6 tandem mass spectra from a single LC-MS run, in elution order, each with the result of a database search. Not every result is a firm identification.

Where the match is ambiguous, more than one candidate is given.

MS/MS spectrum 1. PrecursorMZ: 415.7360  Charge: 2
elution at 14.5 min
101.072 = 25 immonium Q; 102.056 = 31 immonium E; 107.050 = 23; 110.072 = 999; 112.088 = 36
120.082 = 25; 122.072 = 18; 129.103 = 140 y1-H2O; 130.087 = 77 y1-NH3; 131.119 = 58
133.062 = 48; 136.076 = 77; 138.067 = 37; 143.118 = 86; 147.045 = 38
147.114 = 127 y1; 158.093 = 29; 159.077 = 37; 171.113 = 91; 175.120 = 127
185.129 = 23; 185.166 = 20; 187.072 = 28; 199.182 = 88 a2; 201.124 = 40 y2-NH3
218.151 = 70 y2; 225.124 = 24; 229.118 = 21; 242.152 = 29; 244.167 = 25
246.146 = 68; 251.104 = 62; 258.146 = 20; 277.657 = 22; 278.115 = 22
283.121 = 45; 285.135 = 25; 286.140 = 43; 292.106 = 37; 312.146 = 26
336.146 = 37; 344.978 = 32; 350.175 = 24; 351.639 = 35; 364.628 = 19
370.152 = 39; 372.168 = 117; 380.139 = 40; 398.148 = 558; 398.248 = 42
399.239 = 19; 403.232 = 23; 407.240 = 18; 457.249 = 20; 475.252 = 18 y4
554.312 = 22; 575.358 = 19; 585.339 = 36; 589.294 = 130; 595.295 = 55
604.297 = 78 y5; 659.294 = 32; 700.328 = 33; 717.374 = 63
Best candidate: LLEEQAK (confidence 80%); else LIEEQAK (confidence 10%)

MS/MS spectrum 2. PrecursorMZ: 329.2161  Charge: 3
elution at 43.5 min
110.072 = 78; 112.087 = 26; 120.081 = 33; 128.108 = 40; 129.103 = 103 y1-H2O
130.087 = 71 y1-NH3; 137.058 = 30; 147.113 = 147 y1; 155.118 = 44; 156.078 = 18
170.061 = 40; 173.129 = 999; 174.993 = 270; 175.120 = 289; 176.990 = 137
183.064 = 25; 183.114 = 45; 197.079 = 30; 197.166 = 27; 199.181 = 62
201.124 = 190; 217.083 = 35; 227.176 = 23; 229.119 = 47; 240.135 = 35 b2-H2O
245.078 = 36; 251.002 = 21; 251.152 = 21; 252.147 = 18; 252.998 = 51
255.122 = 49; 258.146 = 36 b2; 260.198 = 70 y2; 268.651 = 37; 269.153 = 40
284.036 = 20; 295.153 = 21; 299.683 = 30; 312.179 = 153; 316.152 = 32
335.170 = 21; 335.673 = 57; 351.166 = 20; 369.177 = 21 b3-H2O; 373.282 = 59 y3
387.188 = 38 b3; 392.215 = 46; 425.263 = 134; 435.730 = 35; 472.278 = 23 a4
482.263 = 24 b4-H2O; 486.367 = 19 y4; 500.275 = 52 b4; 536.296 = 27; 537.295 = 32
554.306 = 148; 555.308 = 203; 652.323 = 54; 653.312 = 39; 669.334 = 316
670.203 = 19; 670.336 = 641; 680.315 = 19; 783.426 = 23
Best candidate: KEEILLIK (confidence 90%)

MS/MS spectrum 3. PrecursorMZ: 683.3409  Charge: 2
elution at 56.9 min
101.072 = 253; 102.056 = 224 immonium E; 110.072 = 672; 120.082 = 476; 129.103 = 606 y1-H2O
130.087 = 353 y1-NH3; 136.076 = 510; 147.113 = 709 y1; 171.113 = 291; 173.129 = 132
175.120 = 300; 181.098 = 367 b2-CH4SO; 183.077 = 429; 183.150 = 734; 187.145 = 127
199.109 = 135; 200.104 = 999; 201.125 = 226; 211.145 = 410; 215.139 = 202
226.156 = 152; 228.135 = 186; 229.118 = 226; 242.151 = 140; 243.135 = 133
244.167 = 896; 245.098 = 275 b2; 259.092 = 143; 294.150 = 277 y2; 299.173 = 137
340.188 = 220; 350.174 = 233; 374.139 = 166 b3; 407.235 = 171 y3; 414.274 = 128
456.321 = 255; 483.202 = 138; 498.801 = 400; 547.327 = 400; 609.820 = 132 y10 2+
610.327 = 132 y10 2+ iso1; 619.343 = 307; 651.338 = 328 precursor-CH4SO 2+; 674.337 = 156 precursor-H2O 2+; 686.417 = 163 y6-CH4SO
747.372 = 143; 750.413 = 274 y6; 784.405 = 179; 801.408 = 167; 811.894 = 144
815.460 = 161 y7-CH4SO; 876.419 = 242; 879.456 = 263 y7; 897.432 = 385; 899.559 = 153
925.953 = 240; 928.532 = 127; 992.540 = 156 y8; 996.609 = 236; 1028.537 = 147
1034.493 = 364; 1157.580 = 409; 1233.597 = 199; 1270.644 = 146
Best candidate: M(ox)PELETLEIM(ox)K (confidence 99%)

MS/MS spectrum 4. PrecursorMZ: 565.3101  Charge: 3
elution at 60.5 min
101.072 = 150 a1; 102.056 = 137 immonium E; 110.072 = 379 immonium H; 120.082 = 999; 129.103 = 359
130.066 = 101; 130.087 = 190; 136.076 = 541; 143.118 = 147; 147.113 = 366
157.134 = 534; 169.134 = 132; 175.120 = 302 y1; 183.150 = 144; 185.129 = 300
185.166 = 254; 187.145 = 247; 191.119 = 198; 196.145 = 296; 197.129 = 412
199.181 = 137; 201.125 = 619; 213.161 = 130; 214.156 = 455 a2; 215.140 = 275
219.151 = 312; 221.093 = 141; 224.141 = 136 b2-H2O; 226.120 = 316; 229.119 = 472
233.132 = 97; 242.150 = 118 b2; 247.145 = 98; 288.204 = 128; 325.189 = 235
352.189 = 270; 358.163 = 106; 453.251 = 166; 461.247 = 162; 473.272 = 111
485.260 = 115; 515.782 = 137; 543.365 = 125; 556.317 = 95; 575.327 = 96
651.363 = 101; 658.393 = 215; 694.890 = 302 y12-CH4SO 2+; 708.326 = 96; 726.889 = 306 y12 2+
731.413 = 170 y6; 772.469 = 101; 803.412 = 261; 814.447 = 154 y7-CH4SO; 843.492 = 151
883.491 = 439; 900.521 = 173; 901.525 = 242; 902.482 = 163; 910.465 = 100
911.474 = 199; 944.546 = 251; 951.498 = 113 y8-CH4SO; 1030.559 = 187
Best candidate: QLPQVLHM(ox)SELLNR (confidence 60%); else anything else (confidence 40%)

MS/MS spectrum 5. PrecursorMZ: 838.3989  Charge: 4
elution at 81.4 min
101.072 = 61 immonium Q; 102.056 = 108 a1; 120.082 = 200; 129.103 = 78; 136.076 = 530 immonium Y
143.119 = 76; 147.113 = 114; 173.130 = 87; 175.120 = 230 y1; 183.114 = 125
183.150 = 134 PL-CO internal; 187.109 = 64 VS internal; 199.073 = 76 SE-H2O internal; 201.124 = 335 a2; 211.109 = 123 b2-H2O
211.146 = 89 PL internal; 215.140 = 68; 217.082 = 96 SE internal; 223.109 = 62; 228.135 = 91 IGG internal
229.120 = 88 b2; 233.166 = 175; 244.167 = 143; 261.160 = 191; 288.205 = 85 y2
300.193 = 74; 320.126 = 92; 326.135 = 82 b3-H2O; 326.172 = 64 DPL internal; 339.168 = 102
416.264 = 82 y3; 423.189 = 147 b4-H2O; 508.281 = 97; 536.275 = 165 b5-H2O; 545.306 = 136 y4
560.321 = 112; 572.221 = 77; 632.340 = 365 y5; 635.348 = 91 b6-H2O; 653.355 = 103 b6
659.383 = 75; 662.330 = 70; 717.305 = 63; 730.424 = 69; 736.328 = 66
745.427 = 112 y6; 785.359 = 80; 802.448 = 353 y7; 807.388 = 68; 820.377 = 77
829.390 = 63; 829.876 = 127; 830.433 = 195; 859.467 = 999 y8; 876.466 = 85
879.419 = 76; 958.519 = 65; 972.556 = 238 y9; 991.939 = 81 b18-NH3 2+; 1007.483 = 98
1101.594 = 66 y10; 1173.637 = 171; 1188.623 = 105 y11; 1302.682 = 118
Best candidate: EVDPLVYNM(ox)SHEDPGNVSYSEIGGLSEQIR (confidence 90%)

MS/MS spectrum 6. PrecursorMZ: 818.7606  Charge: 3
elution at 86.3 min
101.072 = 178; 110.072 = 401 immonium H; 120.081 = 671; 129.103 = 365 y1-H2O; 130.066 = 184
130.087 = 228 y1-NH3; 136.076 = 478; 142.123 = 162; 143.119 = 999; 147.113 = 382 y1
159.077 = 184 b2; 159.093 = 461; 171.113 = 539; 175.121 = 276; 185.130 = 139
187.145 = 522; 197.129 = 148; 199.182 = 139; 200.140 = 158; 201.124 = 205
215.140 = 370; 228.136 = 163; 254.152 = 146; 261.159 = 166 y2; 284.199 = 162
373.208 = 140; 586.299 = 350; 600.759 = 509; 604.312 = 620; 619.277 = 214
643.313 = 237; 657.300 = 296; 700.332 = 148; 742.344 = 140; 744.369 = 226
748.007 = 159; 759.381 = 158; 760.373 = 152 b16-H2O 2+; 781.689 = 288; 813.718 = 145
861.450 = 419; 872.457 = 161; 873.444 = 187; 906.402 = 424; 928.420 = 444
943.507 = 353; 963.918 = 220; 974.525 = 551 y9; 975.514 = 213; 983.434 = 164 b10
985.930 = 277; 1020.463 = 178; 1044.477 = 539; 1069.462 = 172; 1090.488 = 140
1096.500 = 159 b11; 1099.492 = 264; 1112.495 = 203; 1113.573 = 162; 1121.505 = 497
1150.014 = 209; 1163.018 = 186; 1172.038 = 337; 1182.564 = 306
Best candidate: GTHM(ox)GPSEIGLLATVGVTEVEVNK (confidence 90%)

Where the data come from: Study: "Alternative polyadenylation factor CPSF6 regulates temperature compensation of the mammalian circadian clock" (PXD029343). Source organism: Homo sapiens. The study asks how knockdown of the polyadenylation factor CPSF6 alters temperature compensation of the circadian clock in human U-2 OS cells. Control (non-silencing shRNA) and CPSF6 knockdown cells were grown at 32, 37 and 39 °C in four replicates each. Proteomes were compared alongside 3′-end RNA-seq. Recorded for this sample: strain: U-2 OS; material: cells. Proteolysis: trypsin. Instrument and fragmentation method: Q Exactive HF, HCD.